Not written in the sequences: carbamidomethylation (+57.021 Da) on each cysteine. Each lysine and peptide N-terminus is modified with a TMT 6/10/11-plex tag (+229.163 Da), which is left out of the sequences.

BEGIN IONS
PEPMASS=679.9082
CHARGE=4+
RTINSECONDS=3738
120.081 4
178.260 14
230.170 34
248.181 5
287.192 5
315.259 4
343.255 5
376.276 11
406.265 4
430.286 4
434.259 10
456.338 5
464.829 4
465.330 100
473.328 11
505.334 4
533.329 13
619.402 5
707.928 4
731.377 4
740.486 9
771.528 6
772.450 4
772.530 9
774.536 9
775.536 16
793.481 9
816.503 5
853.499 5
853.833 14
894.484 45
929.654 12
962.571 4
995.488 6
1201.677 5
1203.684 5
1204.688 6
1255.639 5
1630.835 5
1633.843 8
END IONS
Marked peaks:
m/z 120.081: immonium F
m/z 230.170: tag ion
m/z 287.192: b(1)
m/z 376.276: y(1)
m/z 406.265: a(2)
m/z 434.259: b(2)
m/z 465.330: y(4)(2+)
m/z 505.334: a(3)
m/z 533.329: b(3)
m/z 707.928: b(8)(2+)
m/z 731.377: int(KEED)
m/z 772.450: b(9)(2+)
m/z 793.481: b(5)
m/z 894.484: b(11)(2+)
m/z 929.654: y(4)
m/z 962.571: y(10)(2+)
Putative peptide: GFVFITYKEEDPVKK
ID confidence: near certain, 99%
Mods: only the fixed ones | Theoretical neutral mass: 2715.6023 Da | Precursor mass error: +0.5 ppm

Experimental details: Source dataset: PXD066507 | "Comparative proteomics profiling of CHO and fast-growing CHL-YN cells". organism=Cricetulus griseus. Peptides were generated by digestion with trypsin. The peptide ions were fragmented by HCD; the mass spectrometer was Orbitrap Fusion Lumos.